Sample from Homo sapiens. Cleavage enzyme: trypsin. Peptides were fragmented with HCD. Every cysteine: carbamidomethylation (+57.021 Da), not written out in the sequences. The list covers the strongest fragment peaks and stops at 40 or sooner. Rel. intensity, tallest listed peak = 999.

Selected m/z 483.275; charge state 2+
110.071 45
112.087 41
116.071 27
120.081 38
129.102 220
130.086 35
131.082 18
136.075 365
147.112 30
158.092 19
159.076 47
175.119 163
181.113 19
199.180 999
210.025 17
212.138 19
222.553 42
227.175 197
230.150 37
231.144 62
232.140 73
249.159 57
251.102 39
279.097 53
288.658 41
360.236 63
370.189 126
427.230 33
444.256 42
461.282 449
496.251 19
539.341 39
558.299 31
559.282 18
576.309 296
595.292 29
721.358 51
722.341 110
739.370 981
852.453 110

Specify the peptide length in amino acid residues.
Residue count: 8.

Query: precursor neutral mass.
That works out to 964.535 Da: (m/z − 1.00728) × 2.

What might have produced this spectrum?
- LIYDTKGR, almost certain, 99%

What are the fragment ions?
112.087 → R-NH3 immonium
136.075 → Y immonium
158.092 → y1-NH3
175.119 → y1
199.180 → a2
212.138 → internal-TK-H2O
227.175 → b2
230.150 → internal-TK
231.144 → y4^2+
232.140 → y2
251.102 → internal-YD-CO
279.097 → internal-YD
288.658 → y5^2+
360.236 → y3
370.189 → y6^2+
444.256 → y4-NH3
461.282 → y4
558.299 → y5-H2O
559.282 → y5-NH3
576.309 → y5
721.358 → y6-H2O
722.341 → y6-NH3
739.370 → y6
852.453 → y7

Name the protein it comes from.
Small ribosomal subunit protein eS4, X isoform (RPS4X, P62701), residues 101 to 108.